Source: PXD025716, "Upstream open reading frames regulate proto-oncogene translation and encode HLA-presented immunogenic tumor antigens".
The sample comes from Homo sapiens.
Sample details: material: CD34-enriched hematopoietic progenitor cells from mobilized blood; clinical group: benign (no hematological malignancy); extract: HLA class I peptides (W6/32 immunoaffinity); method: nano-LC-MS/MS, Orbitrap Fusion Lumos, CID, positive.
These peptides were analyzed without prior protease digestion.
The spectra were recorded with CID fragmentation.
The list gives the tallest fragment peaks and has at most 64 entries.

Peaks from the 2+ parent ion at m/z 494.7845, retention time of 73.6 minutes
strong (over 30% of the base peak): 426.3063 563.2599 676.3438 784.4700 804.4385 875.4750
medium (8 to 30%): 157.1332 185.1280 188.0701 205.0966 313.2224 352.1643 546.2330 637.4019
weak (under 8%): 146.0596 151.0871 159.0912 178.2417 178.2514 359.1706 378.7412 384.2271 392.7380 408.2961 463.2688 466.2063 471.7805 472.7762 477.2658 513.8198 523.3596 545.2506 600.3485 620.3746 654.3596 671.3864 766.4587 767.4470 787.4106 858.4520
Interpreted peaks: 157.1332: a2, 159.0912: imm(W), 185.1280: b2, 205.0966: y1, 313.2224: b3, 352.1643: y2, 359.1706: int. PNF, 384.2271: b7-NH3(2+), 392.7380: b7(2+), 408.2961: b4-H2O, 426.3063: b4, 466.2063: y3, 523.3596: b5, 545.2506: y4-H2O, 546.2330: y4-NH3, 563.2599: y4, 620.3746: b6-NH3, 637.4019: b6, 676.3438: y5, 766.4587: b7-H2O, 767.4470: b7-NH3, 784.4700: b7, 787.4106: y6-NH3, 804.4385: y6, 858.4520: y7-NH3, 875.4750: y7
Candidate peptides: {"IAKIPNFW": "99%"}
PTMs: none
Chemical formula: C50H73N11O10
Precursor error: +0.3 ppm
Explained intensity: 88%
Bond coverage: 7 of 7
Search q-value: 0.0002
Source protein: Protein SET (SET, Q01105)
Protein's organism: Homo sapiens
Residues the ladder does not order: none